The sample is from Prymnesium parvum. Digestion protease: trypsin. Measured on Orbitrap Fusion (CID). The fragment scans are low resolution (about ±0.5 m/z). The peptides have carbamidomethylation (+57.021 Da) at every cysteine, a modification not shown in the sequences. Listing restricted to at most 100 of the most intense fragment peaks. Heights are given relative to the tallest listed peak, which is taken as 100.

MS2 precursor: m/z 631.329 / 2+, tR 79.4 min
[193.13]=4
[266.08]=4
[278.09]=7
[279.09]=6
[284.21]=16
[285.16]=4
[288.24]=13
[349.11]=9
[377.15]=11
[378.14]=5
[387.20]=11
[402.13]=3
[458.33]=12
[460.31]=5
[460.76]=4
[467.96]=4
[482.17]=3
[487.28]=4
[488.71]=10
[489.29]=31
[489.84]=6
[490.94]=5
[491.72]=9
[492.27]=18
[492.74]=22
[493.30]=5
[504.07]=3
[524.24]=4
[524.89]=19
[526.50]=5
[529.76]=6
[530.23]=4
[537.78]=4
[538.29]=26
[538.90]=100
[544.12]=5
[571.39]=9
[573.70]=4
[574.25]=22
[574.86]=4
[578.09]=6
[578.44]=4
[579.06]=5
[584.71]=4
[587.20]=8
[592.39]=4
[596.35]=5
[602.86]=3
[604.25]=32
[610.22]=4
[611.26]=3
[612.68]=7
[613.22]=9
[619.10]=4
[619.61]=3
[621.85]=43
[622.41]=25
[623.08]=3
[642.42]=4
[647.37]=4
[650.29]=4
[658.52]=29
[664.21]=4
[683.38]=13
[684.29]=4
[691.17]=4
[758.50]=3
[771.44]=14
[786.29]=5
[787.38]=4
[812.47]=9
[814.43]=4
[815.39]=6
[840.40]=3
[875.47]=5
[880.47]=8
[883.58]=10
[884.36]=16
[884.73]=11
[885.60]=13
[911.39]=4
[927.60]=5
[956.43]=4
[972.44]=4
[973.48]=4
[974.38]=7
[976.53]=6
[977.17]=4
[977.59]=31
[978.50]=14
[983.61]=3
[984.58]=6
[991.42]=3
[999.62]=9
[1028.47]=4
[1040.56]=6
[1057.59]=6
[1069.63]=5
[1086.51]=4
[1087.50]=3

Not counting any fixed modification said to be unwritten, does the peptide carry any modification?
Yep: oxidation on M2.

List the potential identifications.
DM(ox)NNLSLAVIR 99%

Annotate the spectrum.
y2 at 288.24, y3 at 387.20, y4 at 458.33, y5 at 571.39, y6 at 658.52, y7 at 771.44, y8 at 885.60, y9 at 999.62, b3 at 377.15, b5 at 604.25, b8 at 875.47, b5-NH3 at 587.20, b7-H2O at 786.29, b9-H2O at 956.43, b10-H2O at 1069.63, a3 at 349.11, prec-H2O++ at 621.85

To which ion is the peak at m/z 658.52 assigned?
m/z 658.52 is labelled y6, which refers to the last 6 residues (SLAVIR), charge 1+.